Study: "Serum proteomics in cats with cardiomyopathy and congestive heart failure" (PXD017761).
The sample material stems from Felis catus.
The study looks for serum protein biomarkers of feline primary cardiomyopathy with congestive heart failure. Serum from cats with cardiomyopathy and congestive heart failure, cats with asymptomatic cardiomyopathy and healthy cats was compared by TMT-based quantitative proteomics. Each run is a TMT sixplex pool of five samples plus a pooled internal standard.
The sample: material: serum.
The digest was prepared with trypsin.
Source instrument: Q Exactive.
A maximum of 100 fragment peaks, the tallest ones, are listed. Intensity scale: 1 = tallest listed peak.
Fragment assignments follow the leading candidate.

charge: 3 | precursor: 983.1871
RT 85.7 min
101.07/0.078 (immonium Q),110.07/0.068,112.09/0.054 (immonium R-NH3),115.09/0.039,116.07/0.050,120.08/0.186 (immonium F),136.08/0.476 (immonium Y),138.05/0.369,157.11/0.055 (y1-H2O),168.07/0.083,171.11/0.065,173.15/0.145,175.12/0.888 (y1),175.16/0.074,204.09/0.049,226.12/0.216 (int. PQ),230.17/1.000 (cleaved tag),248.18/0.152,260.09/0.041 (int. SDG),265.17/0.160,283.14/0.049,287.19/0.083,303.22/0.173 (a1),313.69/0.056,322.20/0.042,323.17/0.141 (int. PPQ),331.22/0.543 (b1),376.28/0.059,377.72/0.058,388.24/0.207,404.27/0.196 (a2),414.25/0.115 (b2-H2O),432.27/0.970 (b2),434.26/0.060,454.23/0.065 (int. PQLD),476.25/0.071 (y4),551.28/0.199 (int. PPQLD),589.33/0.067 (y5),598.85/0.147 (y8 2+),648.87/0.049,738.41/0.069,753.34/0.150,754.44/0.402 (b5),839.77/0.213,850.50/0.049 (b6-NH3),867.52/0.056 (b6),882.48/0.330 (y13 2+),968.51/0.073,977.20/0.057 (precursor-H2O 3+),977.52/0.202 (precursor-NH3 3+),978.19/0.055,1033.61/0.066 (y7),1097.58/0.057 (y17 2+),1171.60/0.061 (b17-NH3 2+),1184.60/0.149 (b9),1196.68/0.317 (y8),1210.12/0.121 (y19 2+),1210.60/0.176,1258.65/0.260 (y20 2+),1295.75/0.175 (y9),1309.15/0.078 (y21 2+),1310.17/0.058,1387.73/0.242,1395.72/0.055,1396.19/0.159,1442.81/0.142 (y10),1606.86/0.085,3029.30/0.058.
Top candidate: [+229.1629]-TTPPQLDSDGTYFVYSK[+229.1629]LSVDR (0.99)
PTMs: a TMT 6/10/11-plex tag on the N-terminus and a TMT 6/10/11-plex tag on K17 | Share of listed intensity explained: 71% | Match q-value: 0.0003 | Observed mass: 2946.539 Da | Stretches of unproven order: P4-Q5, D7-D9, G10-Y12, S16-K17, S19-D21